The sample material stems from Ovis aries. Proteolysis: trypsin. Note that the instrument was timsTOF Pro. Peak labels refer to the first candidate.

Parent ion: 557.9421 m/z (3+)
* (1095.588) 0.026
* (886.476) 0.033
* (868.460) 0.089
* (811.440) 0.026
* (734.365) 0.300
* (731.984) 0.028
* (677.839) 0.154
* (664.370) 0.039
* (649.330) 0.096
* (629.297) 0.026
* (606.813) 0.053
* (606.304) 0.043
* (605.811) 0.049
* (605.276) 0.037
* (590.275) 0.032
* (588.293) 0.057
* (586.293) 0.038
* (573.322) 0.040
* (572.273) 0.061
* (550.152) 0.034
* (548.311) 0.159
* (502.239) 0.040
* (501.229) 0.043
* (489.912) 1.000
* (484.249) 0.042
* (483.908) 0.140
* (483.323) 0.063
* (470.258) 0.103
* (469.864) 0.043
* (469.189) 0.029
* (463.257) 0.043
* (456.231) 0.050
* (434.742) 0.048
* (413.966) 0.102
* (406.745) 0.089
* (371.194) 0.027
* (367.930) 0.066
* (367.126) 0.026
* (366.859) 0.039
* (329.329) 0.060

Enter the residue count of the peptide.
Peptide length = 18 residues.

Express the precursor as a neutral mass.
The calculation (m/z − 1.00728) × 3 returns 1670.804 Da.

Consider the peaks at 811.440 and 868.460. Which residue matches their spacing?
The spacing of 57.020 matches glycine (G), whose residue mass is 57.021.

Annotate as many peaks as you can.
m/z 586.293: y6
m/z 811.440: y8
m/z 868.460: y9
m/z 434.742: y9²⁺
m/z 470.258: y10²⁺
m/z 1095.588: y12
m/z 605.811: y13²⁺
m/z 649.330: y14²⁺
m/z 677.839: y15²⁺
m/z 734.365: y16²⁺
m/z 489.912: y16³⁺
m/z 572.273: b13²⁺

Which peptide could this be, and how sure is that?
GFP[Oxidation]GSDGVAGPKGPAGER
Estimated confidence: 90%